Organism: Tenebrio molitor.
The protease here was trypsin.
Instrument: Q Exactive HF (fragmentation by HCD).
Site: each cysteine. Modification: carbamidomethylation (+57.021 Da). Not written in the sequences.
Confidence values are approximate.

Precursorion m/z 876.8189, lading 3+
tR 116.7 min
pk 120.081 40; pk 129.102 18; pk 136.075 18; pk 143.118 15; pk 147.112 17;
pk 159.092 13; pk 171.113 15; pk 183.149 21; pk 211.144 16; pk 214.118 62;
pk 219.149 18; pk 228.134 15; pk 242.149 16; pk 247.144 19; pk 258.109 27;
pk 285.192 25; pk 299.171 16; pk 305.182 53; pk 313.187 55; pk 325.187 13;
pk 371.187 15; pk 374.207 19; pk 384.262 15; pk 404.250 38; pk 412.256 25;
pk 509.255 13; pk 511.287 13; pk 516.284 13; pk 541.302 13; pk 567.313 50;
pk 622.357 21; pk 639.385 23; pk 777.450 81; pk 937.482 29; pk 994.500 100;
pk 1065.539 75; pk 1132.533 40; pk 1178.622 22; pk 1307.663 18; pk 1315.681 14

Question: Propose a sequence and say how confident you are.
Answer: GGVVVNIASILGLQELAGCPIYVGTK
Posterior probability: 0.99

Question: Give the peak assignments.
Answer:
129.102,y1-H2O
136.075,imm. Y
143.118,int. LG-CO
147.112,y1
171.113,int. LG
183.149,int. PI-CO
211.144,int. PI
214.118,b3
228.134,int. NI
242.149,int. LQ
258.109,int. QE
285.192,a4
299.171,int. NIA
305.182,y3
313.187,b4
374.207,int. PIY
384.262,a5
404.250,y4
412.256,b5
567.313,y5
622.357,b7-NH3
639.385,b7
777.450,y7
937.482,y8
994.500,y9
1065.539,y10
1178.622,y11
1307.663,y12